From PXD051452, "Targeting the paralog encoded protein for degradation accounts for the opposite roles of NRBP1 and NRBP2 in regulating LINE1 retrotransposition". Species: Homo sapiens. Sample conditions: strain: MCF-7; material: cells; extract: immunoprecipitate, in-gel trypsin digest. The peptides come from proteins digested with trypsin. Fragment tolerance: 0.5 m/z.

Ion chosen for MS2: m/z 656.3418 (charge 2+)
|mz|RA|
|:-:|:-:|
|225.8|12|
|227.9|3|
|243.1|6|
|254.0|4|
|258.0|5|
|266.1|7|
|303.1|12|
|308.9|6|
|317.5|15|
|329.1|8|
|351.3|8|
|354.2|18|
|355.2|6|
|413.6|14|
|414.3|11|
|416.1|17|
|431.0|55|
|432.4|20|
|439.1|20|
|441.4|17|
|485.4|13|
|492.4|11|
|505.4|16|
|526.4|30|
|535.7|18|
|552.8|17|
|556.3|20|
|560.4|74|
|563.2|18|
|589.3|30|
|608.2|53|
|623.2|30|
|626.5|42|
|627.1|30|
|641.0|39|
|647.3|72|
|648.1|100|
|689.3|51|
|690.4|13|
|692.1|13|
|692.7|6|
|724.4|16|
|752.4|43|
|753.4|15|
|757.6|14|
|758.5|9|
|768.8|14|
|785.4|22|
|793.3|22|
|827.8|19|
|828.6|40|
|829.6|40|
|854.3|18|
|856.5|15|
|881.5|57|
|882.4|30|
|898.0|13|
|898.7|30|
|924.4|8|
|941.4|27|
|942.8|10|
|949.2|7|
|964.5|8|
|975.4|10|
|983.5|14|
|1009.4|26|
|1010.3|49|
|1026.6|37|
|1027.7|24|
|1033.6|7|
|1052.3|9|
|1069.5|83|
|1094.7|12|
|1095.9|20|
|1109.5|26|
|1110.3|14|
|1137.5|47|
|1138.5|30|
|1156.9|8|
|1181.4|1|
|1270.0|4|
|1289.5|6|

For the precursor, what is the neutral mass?
1310.669 Da, calculated as (m/z − 1.00728) × 2.

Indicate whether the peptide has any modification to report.
Yes, the peptide carries an acetaldehyde adduct on the N-terminus.

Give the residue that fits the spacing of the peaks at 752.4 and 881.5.
Observed difference: 129.1. Matching residue: glutamate (E). Residue mass: 129.0.

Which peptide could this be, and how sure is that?
[Delta:H(2)C(2)]-AQQLREEQQR (85%)

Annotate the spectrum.
303.1 y2, 354.2 b3, 355.2 b3 isotope, 414.3 y6-H2O++ or y3-NH3, 431.0 y3, 439.1 a4, 441.4 b7++, 505.4 b8++, 560.4 y4, 608.2 y9++, 623.2 b5, 647.3 parent-H2O++, 689.3 y5, 690.4 y5 isotope, 752.4 b6, 753.4 b6 isotope, 881.5 b7, 882.4 b7 isotope, 941.4 y7-NH3, 1009.4 b8, 1137.5 b9, 1138.5 b9 isotope

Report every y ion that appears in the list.
y2, y3, y4, y5 and y9.

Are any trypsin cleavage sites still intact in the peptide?
The sequence shows 1: after R5.

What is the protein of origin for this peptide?
Plectin (PLEC, Q15149), residues 2664 to 2673.